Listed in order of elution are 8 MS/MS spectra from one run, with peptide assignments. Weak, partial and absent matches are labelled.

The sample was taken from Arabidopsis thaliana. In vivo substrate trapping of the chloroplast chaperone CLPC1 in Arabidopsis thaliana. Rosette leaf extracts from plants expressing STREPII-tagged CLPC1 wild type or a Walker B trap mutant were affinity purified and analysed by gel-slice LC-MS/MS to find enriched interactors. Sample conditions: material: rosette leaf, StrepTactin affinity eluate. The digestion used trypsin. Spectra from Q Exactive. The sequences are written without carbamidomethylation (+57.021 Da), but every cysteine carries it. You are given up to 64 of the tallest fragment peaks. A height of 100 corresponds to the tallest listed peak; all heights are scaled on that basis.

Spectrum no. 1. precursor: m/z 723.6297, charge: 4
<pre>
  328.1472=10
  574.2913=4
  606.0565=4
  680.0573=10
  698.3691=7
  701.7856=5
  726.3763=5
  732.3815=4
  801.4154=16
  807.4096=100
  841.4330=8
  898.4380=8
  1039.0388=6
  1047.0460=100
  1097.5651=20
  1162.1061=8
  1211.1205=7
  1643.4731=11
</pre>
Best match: SLVATPETPLQSRPGKTETPSAGHTNSK
Estimated probability: 60%
Not ruled out: n/a
Precursor neutral mass: 2890.490 Da
Fragment assignments: 698.37: b7, 807.41: y23^3, 898.44: y9, 1047.05: y20^2, 1097.57: y21^2, 1162.11: y22^2

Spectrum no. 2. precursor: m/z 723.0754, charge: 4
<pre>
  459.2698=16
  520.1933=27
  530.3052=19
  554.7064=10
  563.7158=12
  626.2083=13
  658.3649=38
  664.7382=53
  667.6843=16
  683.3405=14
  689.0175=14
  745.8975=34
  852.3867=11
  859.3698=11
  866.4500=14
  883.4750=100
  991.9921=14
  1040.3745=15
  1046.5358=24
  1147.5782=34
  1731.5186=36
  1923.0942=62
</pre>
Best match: [Acetyl]-SDDEHHFESSDAGASKTYPQQAGNIR
Estimated probability: 90%
Not ruled out: n/a
Modifications: acetylation on the N-terminus
Calculated mass: 2888.2598 Da
Intensity explained: 67%
Bond coverage: 11 of 25
Precursor neutral mass: 2888.272 Da
Fragment assignments: 459.27: y4, 520.19: b8^2, 530.31: y5, 554.71: b9-H2O^2, 563.72: b9^2, 626.21: b5, 658.36: y6, 664.74: b11^2, 745.90: y14^2, 866.45: y8-NH3, 883.48: y8, 1046.54: y9, 1147.58: y10

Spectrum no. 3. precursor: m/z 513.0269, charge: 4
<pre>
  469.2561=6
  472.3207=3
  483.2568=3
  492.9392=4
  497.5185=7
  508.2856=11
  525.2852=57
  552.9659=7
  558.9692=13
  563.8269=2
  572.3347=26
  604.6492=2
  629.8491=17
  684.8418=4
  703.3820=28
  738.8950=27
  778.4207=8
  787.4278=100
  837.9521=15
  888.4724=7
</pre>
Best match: TTATTPAFDKSLLNQRER
Estimated probability: 90%
Not ruled out: n/a
Modifications: none
Calculated mass: 2048.0651 Da
Intensity explained: 92%
Bond coverage: 8 of 17
Precursor neutral mass: 2048.078 Da
Fragment assignments: 469.26: y11^3, 492.94: y12^3, 508.29: y8^2, 525.29: y13^3, 558.97: y14^3, 563.83: y9-NH3^2, 572.33: y9^2, 629.85: y10^2, 703.38: y11^2, 738.90: y12^2, 778.42: y13-H2O^2, 787.43: y13^2, 837.95: y14^2, 888.47: y15^2

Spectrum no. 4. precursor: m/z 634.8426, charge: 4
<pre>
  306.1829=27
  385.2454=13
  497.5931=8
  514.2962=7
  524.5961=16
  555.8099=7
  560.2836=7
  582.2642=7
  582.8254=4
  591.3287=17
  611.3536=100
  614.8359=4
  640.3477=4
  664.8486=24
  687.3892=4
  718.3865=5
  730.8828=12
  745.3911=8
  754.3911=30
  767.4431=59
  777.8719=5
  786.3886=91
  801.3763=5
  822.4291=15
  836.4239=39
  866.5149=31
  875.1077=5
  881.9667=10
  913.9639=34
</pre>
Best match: GIM[Oxidation]KPRPVSQAM[Oxidation]QDVVGVPEIPR
Estimated probability: 90%
Not ruled out: n/a
Modifications: oxidation on M3 and oxidation on M12
Calculated mass: 2535.3301 Da
Intensity explained: 70%
Bond coverage: 9 of 22
Precursor neutral mass: 2535.341 Da
Fragment assignments: 306.18: y5^2, 514.30: y4, 524.60: b14^3, 555.81: b10^2, 591.33: b11^2, 611.35: y5, 664.85: b12^2, 767.44: y7, 777.87: b14-NH3^2, 786.39: b14^2, 866.51: y8, 913.96: b17^2

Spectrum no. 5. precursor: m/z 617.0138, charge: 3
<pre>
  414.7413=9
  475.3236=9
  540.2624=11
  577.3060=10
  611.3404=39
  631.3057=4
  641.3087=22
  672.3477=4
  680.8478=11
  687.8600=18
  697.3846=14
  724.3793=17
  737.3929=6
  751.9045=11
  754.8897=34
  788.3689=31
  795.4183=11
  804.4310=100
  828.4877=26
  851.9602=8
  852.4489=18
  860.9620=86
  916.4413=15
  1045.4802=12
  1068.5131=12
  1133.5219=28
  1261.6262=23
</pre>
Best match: KLVDDASRFLNDKVTK
Estimated probability: 90%
Not ruled out: n/a
Modifications: none
Calculated mass: 1848.0105 Da
Intensity explained: 59%
Bond coverage: 7 of 15
Precursor neutral mass: 1848.020 Da
Fragment assignments: 475.32: y4, 611.34: p-NH3^3, 687.86: b12^2, 697.38: y12^2, 751.90: b13^2, 754.89: y13^2, 795.42: y14-H2O^2, 804.43: y14^2, 851.96: b15^2, 852.45: y15-NH3^2, 860.96: y15^2

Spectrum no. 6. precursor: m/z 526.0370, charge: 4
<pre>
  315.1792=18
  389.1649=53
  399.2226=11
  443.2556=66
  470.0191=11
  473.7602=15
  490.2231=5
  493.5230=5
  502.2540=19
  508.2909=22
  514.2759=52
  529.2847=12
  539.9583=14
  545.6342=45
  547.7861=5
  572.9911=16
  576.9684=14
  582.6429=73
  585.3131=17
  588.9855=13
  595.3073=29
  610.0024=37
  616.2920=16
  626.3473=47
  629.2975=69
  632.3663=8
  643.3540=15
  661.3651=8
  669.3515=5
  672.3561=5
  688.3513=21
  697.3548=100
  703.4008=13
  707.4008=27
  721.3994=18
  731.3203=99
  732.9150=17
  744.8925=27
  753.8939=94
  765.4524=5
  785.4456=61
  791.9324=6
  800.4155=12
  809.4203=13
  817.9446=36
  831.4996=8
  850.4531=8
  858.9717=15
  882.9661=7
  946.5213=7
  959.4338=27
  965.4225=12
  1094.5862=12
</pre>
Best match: [Gln->pyro-Glu]-QILEKLGFNEDKAKEVEK
Estimated probability: 99%
Not ruled out: n/a
Modifications: cyclisation to pyroglutamate on the N-terminus
Calculated mass: 2100.1103 Da
Intensity explained: 35%
Bond coverage: 10 of 17
Precursor neutral mass: 2100.119 Da
Fragment assignments: 473.76: y8^2, 529.28: y9-H2O^2, 545.63: y14^3, 595.31: y10^2, 626.35: y16^3, 632.37: y5, 688.35: y12-H2O^2, 697.35: y12^2, 703.40: y6, 744.89: y13-H2O^2, 753.89: y13^2, 765.45: b7, 809.42: y14-NH3^2, 817.94: y14^2, 831.50: y7, 946.52: y8

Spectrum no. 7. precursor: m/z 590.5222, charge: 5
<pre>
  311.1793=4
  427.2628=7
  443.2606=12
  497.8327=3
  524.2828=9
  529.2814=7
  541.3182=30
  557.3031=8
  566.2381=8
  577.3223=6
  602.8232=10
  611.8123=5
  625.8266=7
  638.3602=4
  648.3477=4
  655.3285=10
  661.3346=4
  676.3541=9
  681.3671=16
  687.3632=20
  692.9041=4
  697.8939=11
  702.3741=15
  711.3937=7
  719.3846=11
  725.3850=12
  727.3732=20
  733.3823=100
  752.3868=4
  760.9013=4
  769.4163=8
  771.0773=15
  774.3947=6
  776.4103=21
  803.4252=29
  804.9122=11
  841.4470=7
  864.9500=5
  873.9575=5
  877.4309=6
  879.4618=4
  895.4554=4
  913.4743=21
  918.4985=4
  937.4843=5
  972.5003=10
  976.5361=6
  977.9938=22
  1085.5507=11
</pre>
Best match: GQKINPLGFRLGTTQSHHSLWFAQPK
Estimated probability: 90%
Not ruled out: n/a
Modifications: none
Calculated mass: 2947.5569 Da
Intensity explained: 49%
Bond coverage: 10 of 25
Precursor neutral mass: 2947.575 Da
Fragment assignments: 427.26: b4, 443.26: y4, 524.28: b5-NH3, 541.32: b5, 557.30: y9^2, 625.83: y10^2, 638.36: b6, 687.36: b19^3, 733.38: y12^2, 771.08: y20^3, 776.41: y6, 803.43: y21^3, 841.45: y22^3, 918.50: b17^2, 976.54: y8

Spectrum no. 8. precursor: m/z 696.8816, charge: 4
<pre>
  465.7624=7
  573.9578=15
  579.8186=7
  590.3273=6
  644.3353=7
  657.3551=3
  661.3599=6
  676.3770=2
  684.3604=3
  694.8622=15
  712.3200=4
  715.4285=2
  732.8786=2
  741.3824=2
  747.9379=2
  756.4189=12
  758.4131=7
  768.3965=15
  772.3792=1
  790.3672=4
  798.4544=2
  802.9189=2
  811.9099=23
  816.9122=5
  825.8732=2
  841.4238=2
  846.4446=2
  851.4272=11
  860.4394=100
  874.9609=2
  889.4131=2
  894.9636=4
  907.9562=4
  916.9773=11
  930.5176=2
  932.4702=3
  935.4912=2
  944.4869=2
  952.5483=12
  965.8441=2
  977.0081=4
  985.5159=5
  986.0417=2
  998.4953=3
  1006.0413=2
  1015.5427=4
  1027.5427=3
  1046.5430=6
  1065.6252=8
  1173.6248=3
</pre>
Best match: GKAALSVEPVLPSFTEIDSGNLRIDR
Estimated probability: 90%
Not ruled out: n/a
Modifications: none
Calculated mass: 2783.4818 Da
Intensity explained: 72%
Bond coverage: 9 of 25
Precursor neutral mass: 2783.497 Da
Fragment assignments: 465.76: y8^2, 573.96: y15^3, 579.82: y10^2, 644.34: y11^2, 694.86: y12^2, 756.42: b8, 768.40: y13^2, 802.92: y14-H2O^2, 811.91: y14^2, 851.43: y15-H2O^2, 860.44: y15^2, 907.96: y16-H2O^2, 916.98: y16^2, 930.52: y8, 952.55: b10, 1006.04: y18-H2O^2, 1027.54: y9-H2O, 1065.63: b11